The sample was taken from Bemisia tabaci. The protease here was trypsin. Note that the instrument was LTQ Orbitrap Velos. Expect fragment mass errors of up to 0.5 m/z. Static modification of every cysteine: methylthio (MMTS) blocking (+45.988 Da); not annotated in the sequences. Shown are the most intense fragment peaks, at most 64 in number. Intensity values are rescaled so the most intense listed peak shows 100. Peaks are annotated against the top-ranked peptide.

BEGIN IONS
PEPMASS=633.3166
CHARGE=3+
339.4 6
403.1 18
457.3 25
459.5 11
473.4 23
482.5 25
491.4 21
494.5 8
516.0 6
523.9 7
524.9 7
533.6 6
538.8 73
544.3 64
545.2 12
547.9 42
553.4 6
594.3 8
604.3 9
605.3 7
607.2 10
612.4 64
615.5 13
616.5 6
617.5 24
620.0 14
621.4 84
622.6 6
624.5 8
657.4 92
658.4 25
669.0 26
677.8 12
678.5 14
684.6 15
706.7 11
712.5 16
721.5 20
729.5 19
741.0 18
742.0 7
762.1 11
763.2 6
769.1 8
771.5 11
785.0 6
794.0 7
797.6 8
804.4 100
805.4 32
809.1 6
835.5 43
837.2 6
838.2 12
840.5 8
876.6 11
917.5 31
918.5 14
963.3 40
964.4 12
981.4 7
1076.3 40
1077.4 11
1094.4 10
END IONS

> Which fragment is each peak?
y_3+ +YFK: 457.3
y_4+ +S: 544.3
y_5+ +L: 657.4
y_6+ +F: 804.4
y_7+ +L: 917.5
y_7++: 459.5
y_12++: 771.5
y_13++ +Q: 835.5
b_8+: 981.4
b_8++: 491.4
b_9+ +L: 1094.4
b_9++: 547.9
b_10++ +F: 621.4
b_11++ +L: 677.8
b_12++ +S: 721.5
b_14++ +YF: 876.6
b_9-H2O++: 538.8
b_10-H2O++: 612.4
b_11-H2O++: 669.0
b_12-H2O++: 712.5
b_13-H2O++: 794.0
y_4+ isotope: 545.2
y_5+ isotope: 658.4
y_6+ isotope: 805.4
y_7+ isotope: 918.5

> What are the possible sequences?
EVQEHETQLFLSYFK
Confidence: 99%